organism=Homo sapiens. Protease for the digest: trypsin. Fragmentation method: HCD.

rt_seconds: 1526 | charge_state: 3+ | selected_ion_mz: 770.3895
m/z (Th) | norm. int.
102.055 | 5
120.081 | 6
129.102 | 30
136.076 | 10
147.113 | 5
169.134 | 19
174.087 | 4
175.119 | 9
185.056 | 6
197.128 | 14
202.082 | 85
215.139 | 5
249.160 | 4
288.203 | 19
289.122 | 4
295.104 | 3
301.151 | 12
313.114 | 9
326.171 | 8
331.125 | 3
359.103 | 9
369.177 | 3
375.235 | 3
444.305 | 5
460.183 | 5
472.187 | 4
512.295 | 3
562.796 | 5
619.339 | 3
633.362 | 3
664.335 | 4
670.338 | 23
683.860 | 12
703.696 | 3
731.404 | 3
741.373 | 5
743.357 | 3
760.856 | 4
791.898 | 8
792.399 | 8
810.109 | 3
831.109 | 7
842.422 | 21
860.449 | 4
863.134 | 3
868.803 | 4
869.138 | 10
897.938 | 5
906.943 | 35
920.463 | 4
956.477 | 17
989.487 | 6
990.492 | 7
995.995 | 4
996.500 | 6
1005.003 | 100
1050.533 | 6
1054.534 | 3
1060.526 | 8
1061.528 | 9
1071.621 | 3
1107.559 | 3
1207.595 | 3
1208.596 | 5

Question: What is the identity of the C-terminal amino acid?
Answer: Arginine (R)

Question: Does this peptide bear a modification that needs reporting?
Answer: Modifications to report: none.

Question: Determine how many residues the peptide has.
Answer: 20 residues long.

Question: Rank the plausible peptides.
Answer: SNVPVETTDEIPFSFSDRLR
Estimated probability: 0.99

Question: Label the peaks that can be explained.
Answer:
* 102.055 = imm(E)
* 120.081 = imm(F)
* 169.134 = internal VP-CO
* 174.087 = a2
* 175.119 = y1
* 185.056 = b2-NH3
* 197.128 = internal VP
* 202.082 = b2
* 288.203 = y2
* 301.151 = b3
* 326.171 = internal PVE
* 444.305 = y3
* 562.796 = y9++
* 619.339 = y10++
* 670.338 = y17+++
* 683.860 = y11++
* 741.373 = y12++
* 791.898 = y13++
* 792.399 = y13++ isotope
* 842.422 = y14++
* 897.938 = y15-H2O++
* 906.943 = y15++
* 956.477 = y16++
* 995.995 = y17-H2O++
* 996.500 = y17-H2O++ isotope
* 1005.003 = y17++
* 1054.534 = y18++
* 1107.559 = y9-NH3